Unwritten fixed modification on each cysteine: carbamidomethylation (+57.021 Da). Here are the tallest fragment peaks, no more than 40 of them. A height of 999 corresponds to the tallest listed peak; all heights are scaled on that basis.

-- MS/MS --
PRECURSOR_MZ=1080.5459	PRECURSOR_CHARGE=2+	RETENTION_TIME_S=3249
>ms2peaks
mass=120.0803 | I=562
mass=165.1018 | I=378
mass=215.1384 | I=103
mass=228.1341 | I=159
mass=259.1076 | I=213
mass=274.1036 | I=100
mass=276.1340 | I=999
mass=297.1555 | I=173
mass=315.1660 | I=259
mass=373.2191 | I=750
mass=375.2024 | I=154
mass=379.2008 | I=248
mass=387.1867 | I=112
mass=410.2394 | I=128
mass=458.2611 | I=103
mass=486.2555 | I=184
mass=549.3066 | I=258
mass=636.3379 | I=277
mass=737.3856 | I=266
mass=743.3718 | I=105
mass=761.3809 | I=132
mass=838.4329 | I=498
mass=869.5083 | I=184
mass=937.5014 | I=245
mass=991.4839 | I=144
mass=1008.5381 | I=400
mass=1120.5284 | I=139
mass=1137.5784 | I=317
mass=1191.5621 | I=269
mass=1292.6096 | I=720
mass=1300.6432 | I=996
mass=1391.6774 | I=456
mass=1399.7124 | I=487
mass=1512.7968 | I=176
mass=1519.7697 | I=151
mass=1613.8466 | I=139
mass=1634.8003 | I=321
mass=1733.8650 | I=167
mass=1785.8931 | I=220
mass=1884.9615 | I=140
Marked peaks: y(3) +TMK (379.2008) | y(5) +GI (549.3066) | y(6) +S (636.3379) | y(7) +T (737.3856) | y(8) +T (838.4329) | y(9) +V (937.5014) | y(10) +A (1008.5381) | y(11) +E (1137.5784) | y(12) +Y (1300.6432) | y(13) +V (1399.7124) | y(14) +L (1512.7968) | y(15) +T (1613.8466) | y(17) +GD (1785.8931) | y(18) +V (1884.9615) | b(2) +FQ (276.1340) | b(3) +V (375.2024) | b(7) (761.3809) | b(2)-NH3 (259.1076) | b(7)-H2O (743.3718) | int. TL (215.1384) | int. GDT (274.1036) | int. GDTL (387.1867) | immonium F (120.0803)
Peptide call: FQVGDTLVYEAVTTSGITMK
Conf.: very strong
PTMs: none; Chemical formula: C96H154N22O32S; Intensity explained: 60%; Bond coverage: 14 of 19; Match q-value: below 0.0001; Precursor neutral mass: 2159.077 Da; Stretches of unproven order: F1-Q2, G4-D5, G16-I17, T18-K20
Likely also present: LNSLVDKVTAELENFDPTR (2+), giving b(2) (228.1341) | b(3) (315.1660) | y(3) (373.2191) | b(8) (869.5083) | y(8) (991.4839) | y(9) (1120.5284) | y(10) (1191.5621) | y(11) (1292.6096) | y(12) (1391.6774) | y(13) (1519.7697) | y(14) (1634.8003) | y(15) (1733.8650)

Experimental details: The origin of the sample is Prevotella intermedia ATCC 25611 = DSM 20706. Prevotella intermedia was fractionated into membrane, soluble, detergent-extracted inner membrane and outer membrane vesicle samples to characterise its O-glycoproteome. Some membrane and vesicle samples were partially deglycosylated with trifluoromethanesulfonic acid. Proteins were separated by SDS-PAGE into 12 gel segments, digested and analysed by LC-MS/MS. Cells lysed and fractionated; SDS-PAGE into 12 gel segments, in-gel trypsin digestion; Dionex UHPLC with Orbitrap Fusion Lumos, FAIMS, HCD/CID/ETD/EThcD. Conditions of this sample: strain: ATCC 25611. The protease here was trypsin. Instrument = Orbitrap Fusion Lumos.